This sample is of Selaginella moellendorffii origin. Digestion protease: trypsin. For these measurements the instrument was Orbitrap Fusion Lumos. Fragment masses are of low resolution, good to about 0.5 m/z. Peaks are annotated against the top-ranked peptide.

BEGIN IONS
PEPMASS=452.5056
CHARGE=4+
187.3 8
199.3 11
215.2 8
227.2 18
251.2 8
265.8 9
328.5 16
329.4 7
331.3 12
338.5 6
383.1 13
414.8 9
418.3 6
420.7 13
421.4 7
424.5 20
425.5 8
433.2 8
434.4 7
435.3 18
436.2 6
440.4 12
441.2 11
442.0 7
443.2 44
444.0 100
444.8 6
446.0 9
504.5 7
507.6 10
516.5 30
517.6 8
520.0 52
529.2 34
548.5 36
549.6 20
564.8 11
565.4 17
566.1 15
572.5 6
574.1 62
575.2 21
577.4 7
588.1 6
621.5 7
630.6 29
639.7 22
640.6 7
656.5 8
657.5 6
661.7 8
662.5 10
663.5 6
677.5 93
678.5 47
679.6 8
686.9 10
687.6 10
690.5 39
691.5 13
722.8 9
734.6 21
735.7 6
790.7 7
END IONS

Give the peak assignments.
331.3 is y3; 516.5 is y9++; 574.1 is y10++; 383.1 is y10+++; 686.9 is y12++; 722.8 is y13++; 520.0 is y14+++; 251.2 is b2; 435.3 is b4; 548.5 is b5; 661.7 is b6; 639.7 is b11++; 265.8 is y5++ or b5-H2O++; 630.6 is y11++ or b11-H2O++; 436.2 is b4 isotope

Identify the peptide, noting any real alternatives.
1. LHLALLDEDKEAKPSK	almost certain

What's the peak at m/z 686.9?
m/z 686.9 represents y12++, namely the last 12 residues (LLDEDKEAKPSK), charge 2+.

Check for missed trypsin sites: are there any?
1 (after K10).